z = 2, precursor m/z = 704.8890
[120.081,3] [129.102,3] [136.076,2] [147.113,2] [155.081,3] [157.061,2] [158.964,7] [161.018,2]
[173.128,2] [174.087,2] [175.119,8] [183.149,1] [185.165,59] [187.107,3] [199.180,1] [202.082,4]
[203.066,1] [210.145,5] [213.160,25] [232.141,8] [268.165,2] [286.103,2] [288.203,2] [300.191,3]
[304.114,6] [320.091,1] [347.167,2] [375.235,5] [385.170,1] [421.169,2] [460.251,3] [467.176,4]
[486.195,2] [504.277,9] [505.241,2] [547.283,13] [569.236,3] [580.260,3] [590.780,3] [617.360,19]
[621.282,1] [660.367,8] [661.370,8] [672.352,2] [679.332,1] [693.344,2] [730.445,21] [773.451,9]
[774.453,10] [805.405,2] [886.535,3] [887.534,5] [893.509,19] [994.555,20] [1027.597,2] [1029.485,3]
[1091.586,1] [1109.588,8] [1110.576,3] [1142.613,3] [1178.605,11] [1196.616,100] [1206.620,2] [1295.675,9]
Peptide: IVSDTYIIESIR, high, 99%
Elemental formula: C63H105N15O21
Monoisotopic mass: 1407.7609 Da
Intensity explained: 69%
Protein match: CARDB domain-containing protein (NCAV_1626, A0A2K5AT44)
Position in protein: 321-332
Taxon: Candidatus Nitrosocaldus
Neutral mass: 1407.763 Da
Stretches of unproven order: none
Peak labels:
y1	175.12
y2	288.20
y3	375.24
y4	504.28
y5	617.36
y6	730.45
y7	893.51
y8	994.56
y9	1109.59
y10	1196.62
y11	1295.68
b2	213.16
b3	300.19
b6	679.33
y10-18	1178.61
a2	185.17
internal-VS	187.11
internal-SD	203.07
internal-SDT-18	286.10
internal-SDT	304.11
internal-SDTY	467.18
imm(Y)	136.08

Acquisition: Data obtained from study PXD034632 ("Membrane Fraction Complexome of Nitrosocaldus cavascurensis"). Sample species: Candidatus Nitrosocaldus cavascurensis. The enzyme used for digestion was trypsin. Instrument for these spectra: Q Exactive HF. Fragment peaks have been charge-reduced to 1+ wherever their charge could be determined.